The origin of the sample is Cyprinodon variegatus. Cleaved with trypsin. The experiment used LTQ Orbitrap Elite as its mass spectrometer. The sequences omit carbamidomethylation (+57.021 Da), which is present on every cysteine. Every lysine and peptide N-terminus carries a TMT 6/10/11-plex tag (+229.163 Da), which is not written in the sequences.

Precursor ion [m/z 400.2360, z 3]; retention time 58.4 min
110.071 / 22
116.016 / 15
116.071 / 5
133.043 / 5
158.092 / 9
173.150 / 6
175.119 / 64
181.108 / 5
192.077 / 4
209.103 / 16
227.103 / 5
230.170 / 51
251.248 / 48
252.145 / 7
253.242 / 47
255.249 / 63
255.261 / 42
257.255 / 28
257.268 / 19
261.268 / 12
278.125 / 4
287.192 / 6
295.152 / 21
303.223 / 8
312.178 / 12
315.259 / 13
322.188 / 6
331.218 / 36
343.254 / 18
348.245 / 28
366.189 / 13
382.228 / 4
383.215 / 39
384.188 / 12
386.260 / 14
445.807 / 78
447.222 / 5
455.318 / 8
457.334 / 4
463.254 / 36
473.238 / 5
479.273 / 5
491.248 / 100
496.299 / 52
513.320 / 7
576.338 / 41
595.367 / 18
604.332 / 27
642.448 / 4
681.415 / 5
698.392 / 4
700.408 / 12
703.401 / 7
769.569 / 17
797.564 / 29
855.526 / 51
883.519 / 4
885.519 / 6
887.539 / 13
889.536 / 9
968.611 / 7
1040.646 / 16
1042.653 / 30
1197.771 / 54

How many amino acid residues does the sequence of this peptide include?
8 amino acid residues.

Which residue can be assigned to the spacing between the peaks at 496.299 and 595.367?
A residue mass of 99.068, that of valine (V), matches the observed gap of 99.068.

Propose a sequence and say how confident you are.
TCIVIAHR (99%)

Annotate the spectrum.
[(110.071, "Imm-H"), (133.043, "Imm-C(cam)"), (158.092, "y1-NH3"), (175.119, "y1"), (230.170, "cleaved tag"), (295.152, "y2-NH3"), (303.223, "a1"), (312.178, "y2"), (322.188, "internal-IAH"), (331.218, "b1"), (366.189, "y3-NH3"), (383.215, "y3"), (463.254, "a2"), (473.238, "b2-H2O"), (479.273, "y4-NH3"), (491.248, "b2"), (496.299, "y4"), (576.338, "a3"), (595.367, "y5"), (604.332, "b3"), (703.401, "b4")]

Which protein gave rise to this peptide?
ATP-binding cassette, sub-family B (MDR/TAP), member 11b (A0A3Q2CPV8), residues 1259 to 1266; the same sequence is also encoded elsewhere (other genes: 7).

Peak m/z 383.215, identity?
m/z 383.215 represents y3, namely the last 3 residues (AHR), charge 1+.